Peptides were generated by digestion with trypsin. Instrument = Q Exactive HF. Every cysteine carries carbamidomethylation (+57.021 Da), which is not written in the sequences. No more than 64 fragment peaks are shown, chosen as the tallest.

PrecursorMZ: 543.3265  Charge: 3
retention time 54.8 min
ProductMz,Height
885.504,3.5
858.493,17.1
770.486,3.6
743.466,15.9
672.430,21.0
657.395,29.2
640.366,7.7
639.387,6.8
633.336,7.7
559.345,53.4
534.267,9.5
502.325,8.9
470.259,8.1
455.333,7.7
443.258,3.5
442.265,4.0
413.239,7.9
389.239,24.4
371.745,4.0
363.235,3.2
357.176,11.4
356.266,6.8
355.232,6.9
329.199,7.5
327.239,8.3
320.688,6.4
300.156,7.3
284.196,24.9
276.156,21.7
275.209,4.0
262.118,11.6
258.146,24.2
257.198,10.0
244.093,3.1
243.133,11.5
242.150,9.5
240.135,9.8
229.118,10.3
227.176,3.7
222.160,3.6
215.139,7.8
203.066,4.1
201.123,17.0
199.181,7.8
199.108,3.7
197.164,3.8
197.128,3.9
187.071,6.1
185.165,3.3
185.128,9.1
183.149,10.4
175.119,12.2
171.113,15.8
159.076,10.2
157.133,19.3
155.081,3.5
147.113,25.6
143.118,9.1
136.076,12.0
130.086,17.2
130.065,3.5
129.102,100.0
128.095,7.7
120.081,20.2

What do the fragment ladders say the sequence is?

Since the precursor at m/z 543.3265 has charge 3+, its neutral mass is 1626.958 Da.

y ladder, read from the C-terminal end, beginning with water plus a proton (19.018):
y1 147.113: +128.095 = K
y2 276.156: +129.043 = E
y3 389.239: +113.083 = L/I
y4 502.325: +113.086 = L/I
y5 559.345: +57.020 = G
y6 672.430: +113.085 = L/I
y7 743.466: +71.036 = A
y8 858.493: +115.027 = D
MH+ - last y ion: 769.47 = a gap (residues unknown)

Reading from the N-terminal end, the b series starts at a proton (1.007):
b2 257.198: +256.191 = possibly K + K
b3 356.266: +99.068 = V
b4 455.333: +99.067 = V
b6 657.395: +202.062 = possibly A + M, or D + S
b8 885.504: +228.109 = possibly D + L/I, or E + V, or M + P

b 657.395 plus y 858.493 differs from the neutral mass plus two protons by 113.08 = L/I

What the steps support is [256.191 Da]VV[202.062 Da]LDALGLLEK; they leave the rest open. Each L may be isoleucine.

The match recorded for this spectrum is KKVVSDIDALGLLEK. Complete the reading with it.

The gap of 256.191 is KK, calculated 256.190.
The gap of 202.062 is SD, calculated 202.059.
The whole peptide comes to 1626.956 Da, against 1626.958 measured.

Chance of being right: 99%
Identified fragments:
129.102,b2^2+
559.345,y5
657.395,b6
147.113,y1
284.196,LGL internal
389.239,y3
258.146,y2-H2O
276.156,y2
672.430,y6
157.133,AL-CO internal
130.086,y1-NH3
858.493,y8
201.123,DI-CO internal
743.466,y7
171.113,LG internal
243.133,LE internal
357.176,DALG internal
229.118,DI internal
159.076,DA-CO internal
257.198,b2
242.150,ALG internal
143.118,LG-CO internal
185.128,AL internal
502.325,y4
327.239,KVV internal
470.259,b9-NH3^2+
413.239,IDAL internal
215.139,LE-CO internal
199.181,LL-CO internal
640.366,b6-NH3
455.333,b4
329.199,b6^2+
300.156,IDA internal
355.232,ALGL internal
639.387,b6-H2O
356.266,b3
320.688,b6-NH3^2+
187.071,DA internal
203.066,SD internal
227.176,LL internal
885.504,b8
443.258,b8^2+
363.235,y7-H2O^2+